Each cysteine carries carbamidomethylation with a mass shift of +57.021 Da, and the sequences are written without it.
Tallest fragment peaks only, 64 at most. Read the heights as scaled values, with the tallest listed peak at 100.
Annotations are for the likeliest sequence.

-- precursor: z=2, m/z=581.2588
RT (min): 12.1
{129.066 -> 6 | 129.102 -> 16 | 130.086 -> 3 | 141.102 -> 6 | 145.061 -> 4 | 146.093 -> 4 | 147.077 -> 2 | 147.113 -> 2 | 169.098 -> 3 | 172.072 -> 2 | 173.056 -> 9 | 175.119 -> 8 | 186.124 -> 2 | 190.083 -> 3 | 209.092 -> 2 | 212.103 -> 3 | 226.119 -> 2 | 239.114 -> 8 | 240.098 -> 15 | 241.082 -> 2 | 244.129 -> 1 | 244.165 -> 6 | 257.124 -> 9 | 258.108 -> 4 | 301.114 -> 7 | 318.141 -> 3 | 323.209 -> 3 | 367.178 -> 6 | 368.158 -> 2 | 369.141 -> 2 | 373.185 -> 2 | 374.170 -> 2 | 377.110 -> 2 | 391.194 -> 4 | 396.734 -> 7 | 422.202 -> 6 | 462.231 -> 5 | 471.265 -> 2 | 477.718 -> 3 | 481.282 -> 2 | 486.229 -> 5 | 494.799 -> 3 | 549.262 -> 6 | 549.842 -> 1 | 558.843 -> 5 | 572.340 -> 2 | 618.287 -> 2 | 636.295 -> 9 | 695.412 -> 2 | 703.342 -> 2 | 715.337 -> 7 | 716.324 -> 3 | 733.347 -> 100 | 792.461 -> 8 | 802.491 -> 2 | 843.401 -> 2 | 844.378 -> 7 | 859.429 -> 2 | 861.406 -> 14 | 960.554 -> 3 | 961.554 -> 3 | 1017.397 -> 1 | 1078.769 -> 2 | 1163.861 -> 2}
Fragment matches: 175.119 y1 +R | 391.194 y3 +SE | 462.231 y4 +A | 549.262 y5 +S | 636.295 y6 +S | 733.347 y7 +P | 367.178 y7++ | 861.406 y8 +Q | 173.056 b1 +(carb)-E | 301.114 b2 +Q | 373.185 y3-H2O | 374.170 y3-NH3 | 618.287 y6-H2O | 715.337 y7-H2O | 716.324 y7-NH3 | 843.401 y8-H2O | 844.378 y8-NH3 | 422.202 y8-H2O++ | 486.229 y9-H2O++ | 145.061 a1 | 226.119 int(QP) | 257.124 int(QQ)
Putative peptide: (carb)-EQQPSSASER
Reliability: 99%
Calculated monoisotopic mass: 1160.5058 Da; Error: -2.4 ppm; Bonds covered: 8 of 9; Protein match: Nucleoprotein TPR (TPR, P12270); Position in protein: 2056-2065; Species: Homo sapiens; Measured neutral mass: 1160.503 Da

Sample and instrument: Sampled organism(s): Homo sapiens. Sample details: clinical group: histologically normal; time: adult; material: CD4+ T cells; extract: basic reversed-phase peptide fractionation; method: basic reversed-phase fractionation, LTQ Orbitrap Elite; fraction: 17. Proteolytic enzyme: trypsin. Precursors were fragmented using HCD.